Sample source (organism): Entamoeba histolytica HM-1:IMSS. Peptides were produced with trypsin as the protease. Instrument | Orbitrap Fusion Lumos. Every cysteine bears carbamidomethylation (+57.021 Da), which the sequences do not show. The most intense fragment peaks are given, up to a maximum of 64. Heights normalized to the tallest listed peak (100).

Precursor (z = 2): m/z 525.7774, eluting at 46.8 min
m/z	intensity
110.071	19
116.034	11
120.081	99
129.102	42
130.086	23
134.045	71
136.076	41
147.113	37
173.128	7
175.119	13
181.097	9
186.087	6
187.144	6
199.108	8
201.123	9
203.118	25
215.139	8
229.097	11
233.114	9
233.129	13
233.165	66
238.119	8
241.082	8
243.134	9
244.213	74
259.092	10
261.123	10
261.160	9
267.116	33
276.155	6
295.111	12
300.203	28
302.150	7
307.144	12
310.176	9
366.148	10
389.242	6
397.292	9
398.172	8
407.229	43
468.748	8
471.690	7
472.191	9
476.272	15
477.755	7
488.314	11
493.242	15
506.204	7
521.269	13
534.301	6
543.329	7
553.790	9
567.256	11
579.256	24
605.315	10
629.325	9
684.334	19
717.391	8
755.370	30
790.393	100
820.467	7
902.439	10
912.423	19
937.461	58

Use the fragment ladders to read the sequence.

Precursor (2+) at m/z 525.7774: neutral mass 1049.540 Da.

y ladder, starting at 19.018 for water plus a proton, read from the C-terminus:
y1 147.113: +128.095 = K
y2 276.155: +129.042 = E
y3 389.242: +113.087 = L/I
y4 476.272: +87.030 = S
y5 605.315: +129.043 = E
y7 790.393: +185.078 = a gap consistent with A + N, or G + Q
y8 937.461: +147.068 = F
MH+ exceeds the last y ion by 113.09, corresponding to L/I

That gives LF{185.078}ESLEK; these steps do not settle the rest. Leu and Ile weigh the same, so both are written L.

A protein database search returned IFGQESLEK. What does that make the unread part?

185.078: GQ, 185.080 by calculation
The whole peptide comes to 1049.539 Da, against 1049.540 measured.

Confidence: high, 99%
Labelled peaks: 147.11 -> y1, 276.16 -> y2, 389.24 -> y3, 476.27 -> y4, 605.32 -> y5, 790.39 -> y7, 937.46 -> y8, 261.16 -> b2, 129.10 -> y1-H2O, 130.09 -> y1-NH3, 233.17 -> a2, 120.08 -> imm F
Likely interfering peptide: M(+15.99)FAYNPYK (2+), giving 295.11 -> b2, 310.18 -> y2, 366.15 -> b3, 407.23 -> y3, 521.27 -> y4, 684.33 -> y5, 755.37 -> y6, 902.44 -> y7